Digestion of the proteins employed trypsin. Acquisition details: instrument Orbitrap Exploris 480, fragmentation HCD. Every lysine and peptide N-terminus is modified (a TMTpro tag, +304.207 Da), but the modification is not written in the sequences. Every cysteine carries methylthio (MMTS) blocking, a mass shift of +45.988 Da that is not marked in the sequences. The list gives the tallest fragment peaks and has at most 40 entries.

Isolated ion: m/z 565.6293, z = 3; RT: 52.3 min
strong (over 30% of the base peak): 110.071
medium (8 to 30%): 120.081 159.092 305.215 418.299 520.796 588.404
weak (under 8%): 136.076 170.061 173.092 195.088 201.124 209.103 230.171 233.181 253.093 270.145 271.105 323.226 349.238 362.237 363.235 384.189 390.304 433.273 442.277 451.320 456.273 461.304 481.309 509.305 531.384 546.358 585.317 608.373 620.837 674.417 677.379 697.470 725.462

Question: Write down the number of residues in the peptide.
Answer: Peptide length = 12 residues.

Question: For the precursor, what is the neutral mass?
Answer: First m/z − 1.00728, then × 3: 1693.866 Da.

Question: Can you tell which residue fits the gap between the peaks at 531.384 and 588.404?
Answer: The interval measures 57.020 and matches glycine (G), residue mass 57.021.

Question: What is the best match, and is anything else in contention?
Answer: LLGHWEEAAHDL
Probability correct: 99%
Also possible: nothing close

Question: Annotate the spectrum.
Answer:
| m/z | ion |
|---|---|
| 110.071 | Imm-H |
| 159.092 | Imm-W |
| 195.088 | int GH |
| 209.103 | int AH |
| 253.093 | int HD |
| 305.215 | cleaved tag |
| 363.235 | b4++ |
| 384.189 | y3 |
| 390.304 | a1 |
| 418.299 | b1 |
| 456.273 | b5++ |
| 520.796 | b6++ |
| 531.384 | b2 |
| 585.317 | b7++ |
| 588.404 | b3 |
| 620.837 | b8++ |
| 697.470 | a4 |
| 725.462 | b4 |

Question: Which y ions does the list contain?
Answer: y3.

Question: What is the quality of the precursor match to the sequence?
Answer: The deviation from the calculated m/z of 565.6322 is -5.2 ppm.